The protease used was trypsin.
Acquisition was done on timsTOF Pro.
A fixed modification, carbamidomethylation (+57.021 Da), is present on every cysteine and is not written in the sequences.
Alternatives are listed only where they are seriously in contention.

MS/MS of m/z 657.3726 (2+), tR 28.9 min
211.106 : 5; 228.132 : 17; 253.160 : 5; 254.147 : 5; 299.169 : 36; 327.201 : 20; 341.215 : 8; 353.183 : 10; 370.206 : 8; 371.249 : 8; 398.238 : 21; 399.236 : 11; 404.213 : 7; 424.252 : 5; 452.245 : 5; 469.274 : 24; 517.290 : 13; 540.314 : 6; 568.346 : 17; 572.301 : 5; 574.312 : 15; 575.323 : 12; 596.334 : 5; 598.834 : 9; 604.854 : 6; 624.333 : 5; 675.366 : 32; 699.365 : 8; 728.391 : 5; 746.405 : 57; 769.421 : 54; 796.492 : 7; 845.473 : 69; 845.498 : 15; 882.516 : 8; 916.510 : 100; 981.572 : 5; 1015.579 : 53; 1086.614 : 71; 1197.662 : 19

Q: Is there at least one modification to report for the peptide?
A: No, nothing to report.

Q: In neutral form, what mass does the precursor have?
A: That works out to 1312.731 Da: (m/z − 1.00728) × 2.

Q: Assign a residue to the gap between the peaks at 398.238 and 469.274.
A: For a gap of 71.036, the match is alanine (A), with residue mass 71.037.

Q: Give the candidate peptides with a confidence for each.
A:
- VQAVAVATGLDAAK, probability 0.99

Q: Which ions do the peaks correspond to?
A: 211.106 -> b2-NH3 | 228.132 -> b2 | 299.169 -> b3 | 341.215 -> int(AVAV) | 370.206 -> int(QAVA) | 398.238 -> b4 | 404.213 -> y4 | 452.245 -> b5-NH3 | 469.274 -> b5 | 517.290 -> y5 | 568.346 -> b6 | 574.312 -> y6 | 598.834 -> y13-H2O++ | 675.366 -> y7 | 728.391 -> y8-H2O | 746.405 -> y8 | 845.473 -> y9 | 916.510 -> y10 | 1015.579 -> y11 | 1086.614 -> y12 | 1197.662 -> y13-NH3

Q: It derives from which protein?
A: Pyruvate, phosphate dikinase (CCNA_01538, A0A0H3C7L8), residues 654 to 667.

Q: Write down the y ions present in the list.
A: y4, y5, y6, y7, y8, y9, y10, y11 and y12.